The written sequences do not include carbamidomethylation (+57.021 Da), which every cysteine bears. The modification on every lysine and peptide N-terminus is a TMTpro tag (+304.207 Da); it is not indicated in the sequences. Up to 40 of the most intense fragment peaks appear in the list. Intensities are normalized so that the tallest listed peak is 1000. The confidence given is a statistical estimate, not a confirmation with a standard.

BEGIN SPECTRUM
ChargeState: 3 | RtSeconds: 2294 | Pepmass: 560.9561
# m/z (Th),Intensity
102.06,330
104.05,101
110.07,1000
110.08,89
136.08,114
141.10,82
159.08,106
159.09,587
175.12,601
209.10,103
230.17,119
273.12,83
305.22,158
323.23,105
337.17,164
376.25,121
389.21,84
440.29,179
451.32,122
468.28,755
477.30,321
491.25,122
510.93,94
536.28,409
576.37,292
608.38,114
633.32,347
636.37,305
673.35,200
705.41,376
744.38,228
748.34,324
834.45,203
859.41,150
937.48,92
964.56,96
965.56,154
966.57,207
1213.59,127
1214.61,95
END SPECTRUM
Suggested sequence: YPAWDAHFVDR
Confidence: secure
Modified residues: only the fixed ones
Molecular formula: C73[13C]7H110N18[15N]2O20
Calculated monoisotopic mass: 1679.8381 Da
Intensity explained: 59%
Cleavages seen: 8 of 10
Organism: Mus musculus
Observed mass: 1679.846 Da
Marked peaks: imm H = 110.07, b1 = 468.28, y1 = 175.12, imm W = 159.09, y4 = 536.28, b3 = 636.37, y6 = 744.38, y5 = 673.35, a1 = 440.29, y5^2 = 337.17, tag ion = 305.22, y7 = 859.41, y10 = 1213.59, imm Y = 136.08, a3 = 608.38, int. AH = 209.10, b5 = 937.48, y3 = 389.21, y2-NH3 = 273.12

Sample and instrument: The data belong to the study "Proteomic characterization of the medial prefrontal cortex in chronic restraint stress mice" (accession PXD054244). Sampled organism(s): Mus musculus. Sample conditions: material: medial prefrontal cortex. Digestion enzyme: trypsin. Which instrument? Orbitrap Fusion Lumos.